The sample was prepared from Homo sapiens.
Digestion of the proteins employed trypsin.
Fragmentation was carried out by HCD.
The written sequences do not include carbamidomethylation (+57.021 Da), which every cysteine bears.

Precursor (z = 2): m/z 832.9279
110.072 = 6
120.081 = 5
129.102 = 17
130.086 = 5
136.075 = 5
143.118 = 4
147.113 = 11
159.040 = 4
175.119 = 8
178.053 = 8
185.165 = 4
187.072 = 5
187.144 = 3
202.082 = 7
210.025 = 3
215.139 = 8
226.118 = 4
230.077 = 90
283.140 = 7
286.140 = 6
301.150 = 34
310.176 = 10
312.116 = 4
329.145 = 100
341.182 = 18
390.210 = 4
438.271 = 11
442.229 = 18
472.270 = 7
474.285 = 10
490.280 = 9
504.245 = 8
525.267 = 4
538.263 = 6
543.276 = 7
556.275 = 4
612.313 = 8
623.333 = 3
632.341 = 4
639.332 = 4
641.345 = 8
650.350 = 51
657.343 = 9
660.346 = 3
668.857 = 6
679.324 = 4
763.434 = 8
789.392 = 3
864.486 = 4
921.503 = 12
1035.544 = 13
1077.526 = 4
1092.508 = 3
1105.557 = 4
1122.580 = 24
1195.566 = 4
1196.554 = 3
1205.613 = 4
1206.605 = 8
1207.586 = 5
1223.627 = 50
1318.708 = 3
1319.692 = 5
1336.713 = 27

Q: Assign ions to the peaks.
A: 329.145 -> b(3); 230.077 -> b(2); 650.350 -> y(5); 1223.627 -> y(11); 301.150 -> a(3); 1336.713 -> y(12); 1122.580 -> y(10); 442.229 -> b(4); 341.182 -> internal-PDK; 129.102 -> y(1)-H2O; 1035.544 -> y(9); 921.503 -> y(8); 438.271 -> y(3); 147.113 -> y(1); 310.176 -> y(2); 612.313 -> y(11)^2; 504.245 -> internal-PDKY; 215.139 -> internal-IT; 763.434 -> y(6); 1206.605 -> y(11)-NH3; 202.082 -> a(2); 543.276 -> b(5); 668.857 -> y(12)^2; 130.086 -> y(1)-NH3; 136.075 -> immonium Y; 1319.692 -> y(12)-NH3; 864.486 -> y(7); 632.341 -> y(5)-H2O; 525.267 -> b(5)-H2O; 1105.557 -> y(10)-NH3; 159.040 -> b(1); 1205.613 -> y(11)-H2O; 187.144 -> internal-IT-CO; 1318.708 -> y(12)-H2O; 660.346 -> y(12)-NH3^2

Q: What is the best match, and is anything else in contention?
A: [+43.0058]-DAVITSNGTLPDKYK
Assignment confidence: 99%

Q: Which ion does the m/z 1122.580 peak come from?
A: m/z 1122.580 = y(10); the last 10 residues (SNGTLPDKYK), charge 1+.